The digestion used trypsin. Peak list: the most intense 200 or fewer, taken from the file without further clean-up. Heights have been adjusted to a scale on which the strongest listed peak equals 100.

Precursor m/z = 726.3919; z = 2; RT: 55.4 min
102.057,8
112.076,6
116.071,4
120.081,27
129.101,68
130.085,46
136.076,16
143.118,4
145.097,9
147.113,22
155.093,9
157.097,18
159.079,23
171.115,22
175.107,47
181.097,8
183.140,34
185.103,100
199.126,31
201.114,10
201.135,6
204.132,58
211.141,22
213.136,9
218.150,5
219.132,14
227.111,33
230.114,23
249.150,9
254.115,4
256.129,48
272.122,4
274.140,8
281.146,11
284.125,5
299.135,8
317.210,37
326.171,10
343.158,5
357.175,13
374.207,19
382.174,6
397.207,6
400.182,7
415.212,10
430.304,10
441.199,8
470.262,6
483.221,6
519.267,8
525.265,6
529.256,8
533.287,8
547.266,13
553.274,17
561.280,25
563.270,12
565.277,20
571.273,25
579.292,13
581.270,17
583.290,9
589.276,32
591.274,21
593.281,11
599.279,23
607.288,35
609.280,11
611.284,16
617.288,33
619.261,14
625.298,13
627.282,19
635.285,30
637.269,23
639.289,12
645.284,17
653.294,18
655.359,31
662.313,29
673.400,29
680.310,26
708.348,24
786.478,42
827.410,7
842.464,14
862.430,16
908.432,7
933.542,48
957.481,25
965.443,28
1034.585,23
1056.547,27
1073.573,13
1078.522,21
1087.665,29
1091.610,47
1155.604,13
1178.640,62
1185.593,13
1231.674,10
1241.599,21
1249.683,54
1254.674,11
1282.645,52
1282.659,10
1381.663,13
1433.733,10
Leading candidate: TTASGTFLENIIGK
Certainty: firm
PTMs: none
Elemental formula: C64H106N16O22
Theoretical neutral mass: 1450.7668 Da
Precursor error: +1.7 ppm
Share of listed intensity explained: 32%
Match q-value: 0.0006
Neutral mass: 1450.769 Da
Order taken from the database: none
Fragment ions: imm E 102.057, imm F 120.081, y(1)-H2O 129.101, y(1)-NH3 130.085, y(1) 147.113, a(2) 175.107, y(2) 204.132, b(3)-H2O 256.129, b(3) 274.140, b(4)-H2O 343.158, int LEN 357.175, b(5)-H2O 400.182, y(4) 430.304, int LENI 470.262, y(6) 673.400, y(7) 786.478, b(9) 908.432, y(8) 933.542, y(9) 1034.585, y(10) 1091.610, y(11) 1178.640, y(12)-H2O 1231.674, y(12) 1249.683